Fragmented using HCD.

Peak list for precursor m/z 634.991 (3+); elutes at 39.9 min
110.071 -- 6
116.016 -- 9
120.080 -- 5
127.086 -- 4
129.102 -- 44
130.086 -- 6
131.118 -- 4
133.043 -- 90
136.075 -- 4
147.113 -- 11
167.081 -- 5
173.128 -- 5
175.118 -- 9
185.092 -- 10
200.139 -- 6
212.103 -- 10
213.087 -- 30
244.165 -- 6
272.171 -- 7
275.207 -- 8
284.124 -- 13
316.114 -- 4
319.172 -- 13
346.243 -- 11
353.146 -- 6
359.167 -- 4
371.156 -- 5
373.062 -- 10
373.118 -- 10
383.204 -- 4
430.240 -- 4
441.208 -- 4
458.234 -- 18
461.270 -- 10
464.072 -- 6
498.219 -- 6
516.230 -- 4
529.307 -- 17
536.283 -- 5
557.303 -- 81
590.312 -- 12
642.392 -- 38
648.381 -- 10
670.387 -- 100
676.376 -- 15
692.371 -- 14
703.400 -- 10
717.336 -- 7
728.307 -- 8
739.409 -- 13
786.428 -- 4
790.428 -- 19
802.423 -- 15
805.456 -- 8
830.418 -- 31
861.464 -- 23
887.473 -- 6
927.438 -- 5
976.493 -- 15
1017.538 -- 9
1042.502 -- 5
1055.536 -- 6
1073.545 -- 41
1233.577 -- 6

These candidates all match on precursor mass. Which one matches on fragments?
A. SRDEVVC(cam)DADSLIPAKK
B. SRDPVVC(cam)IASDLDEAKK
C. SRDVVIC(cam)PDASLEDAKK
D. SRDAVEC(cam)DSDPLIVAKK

Candidate C. Looking at matched b and y ions, we get 6 for A, 8 for B, 17 for C and 5 for D.

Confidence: 99%
Fragment assignments: 129.102 y1-18 | 130.086 y1-17 | 133.043 imm C(cam) | 147.113 y1 | 185.092 internal-PD-28 | 200.139 internal-AK | 213.087 internal-PD | 275.207 y2 | 284.124 internal-PDA | 316.114 internal-EDA | 346.243 y3 | 359.167 b3 | 371.156 internal-PDAS | 373.118 internal-C(cam)PD | 430.240 a4 | 441.208 b4-17 | 458.234 b4 | 461.270 y4 | 529.307 a5 | 557.303 b5 | 590.312 y5 | 642.392 a6 | 670.387 b6 | 703.400 y6 | 790.428 y7 | 802.423 a7 | 830.418 b7 | 861.464 y8 | 976.493 y9 | 1042.502 b9 | 1055.536 y10-18 | 1073.545 y10 | 1233.577 y11